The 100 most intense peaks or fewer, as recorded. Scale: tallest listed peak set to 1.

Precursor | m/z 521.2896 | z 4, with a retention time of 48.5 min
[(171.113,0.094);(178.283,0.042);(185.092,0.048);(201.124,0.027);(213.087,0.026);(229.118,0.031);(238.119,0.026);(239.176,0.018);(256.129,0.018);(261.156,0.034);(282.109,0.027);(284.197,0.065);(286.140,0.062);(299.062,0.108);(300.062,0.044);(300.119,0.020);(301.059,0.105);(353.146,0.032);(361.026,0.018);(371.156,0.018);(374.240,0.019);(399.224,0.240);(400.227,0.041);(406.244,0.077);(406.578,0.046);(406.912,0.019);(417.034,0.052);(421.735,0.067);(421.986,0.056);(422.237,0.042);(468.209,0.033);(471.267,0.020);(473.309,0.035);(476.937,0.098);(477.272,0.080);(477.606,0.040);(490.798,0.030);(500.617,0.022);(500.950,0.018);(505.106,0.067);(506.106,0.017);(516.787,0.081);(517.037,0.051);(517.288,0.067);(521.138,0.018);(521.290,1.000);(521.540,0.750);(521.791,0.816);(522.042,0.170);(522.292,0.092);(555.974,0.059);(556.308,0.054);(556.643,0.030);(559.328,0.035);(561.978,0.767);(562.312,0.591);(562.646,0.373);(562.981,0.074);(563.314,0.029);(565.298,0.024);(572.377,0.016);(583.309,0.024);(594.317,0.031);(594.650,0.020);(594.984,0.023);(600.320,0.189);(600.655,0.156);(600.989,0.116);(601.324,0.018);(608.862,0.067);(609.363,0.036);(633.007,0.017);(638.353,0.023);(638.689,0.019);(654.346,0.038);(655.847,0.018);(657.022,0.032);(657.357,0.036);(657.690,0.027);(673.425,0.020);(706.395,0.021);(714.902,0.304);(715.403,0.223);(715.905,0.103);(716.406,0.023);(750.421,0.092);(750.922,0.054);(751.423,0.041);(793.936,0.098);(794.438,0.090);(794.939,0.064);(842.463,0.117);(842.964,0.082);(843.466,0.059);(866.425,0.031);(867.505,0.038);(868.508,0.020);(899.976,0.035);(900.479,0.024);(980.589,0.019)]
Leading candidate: LGLDPSAPDVHLGHTVVLNK
Confidence: confident
Modifications: none
Share of listed intensity explained: 88%
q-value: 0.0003
Precursor neutral mass: 2081.129 Da
Order taken from the database: P8-D9, G13-H14, N19-K20
Peak labels: 171.113: b2 | 185.092: internal-PS | 201.124: internal-TV | 213.087: internal-DP | 229.118: internal-LD | 238.119: internal-PSA-H2O | 256.129: internal-PSA | 261.156: y2 | 282.109: internal-DPS-H2O | 284.197: b3 | 286.140: internal-GLD | 300.119: internal-DPS | 371.156: internal-DPSA | 374.240: y3 | 399.224: b4 | 400.227: b4 M+1 | 406.244: y11^3 | 406.578: y11^3 M+1 | 406.912: y11^3 M+2 | 468.209: internal-PSAPD | 473.309: y4 | 476.937: y13^3 | 477.272: y13^3 M+1 | 477.606: y13^3 M+2 | 490.798: y9^2 | 500.617: y14^3 | 500.950: y14^3 M+1 | 516.787: precursor-H2O^4 | 517.037: precursor-NH3^4 | 517.288: precursor-NH3^4 M+1 | 521.290: precursor^4 | 521.540: precursor^4 M+1 | 521.791: precursor^4 M+2 | 522.042: precursor^4 M+3 | 559.328: y10^2 | 561.978: y16^3 | 562.312: y16^3 M+1 | 562.646: y16^3 M+2 | 562.981: y16^3 M+3 | 565.298: b6-H2O | 572.377: y5 | 583.309: b6 | 600.320: y17^3 | 600.655: y17^3 M+1 | 600.989: y17^3 M+2 | 601.324: y17^3 M+3 | 608.862: y11^2 | 609.363: y11^2 M+1 | 654.346: b7 | 657.022: y19^3 | 657.357: y19^3 M+1 | 657.690: y19^3 M+2 | 673.425: y6 | 706.395: y13-NH3^2 | 714.902: y13^2 | 715.403: y13^2 M+1 | 715.905: y13^2 M+2 | 716.406: y13^2 M+3 | 750.421: y14^2 | 750.922: y14^2 M+1 | 751.423: y14^2 M+2 | 793.936: y15^2 | 794.438: y15^2 M+1 | 794.939: y15^2 M+2 | 842.463: y16^2 | 842.964: y16^2 M+1 | 843.466: y16^2 M+2 | 866.425: b9 | 867.505: y8 | 868.508: y8 M+1 | 899.976: y17^2 | 900.479: y17^2 M+1 | 980.589: y9

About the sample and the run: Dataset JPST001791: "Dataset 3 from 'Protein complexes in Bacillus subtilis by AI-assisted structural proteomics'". The analysed material came from Bacillus subtilis subsp. subtilis str. 168. Experimental condition: strain: 168; material: cells, soluble proteome; treatment: in-cell crosslinking with DSSO; extract: crosslinked peptides enriched by cation exchange and size exclusion chromatography. enzyme=trypsin. The instrument was Orbitrap Fusion Lumos.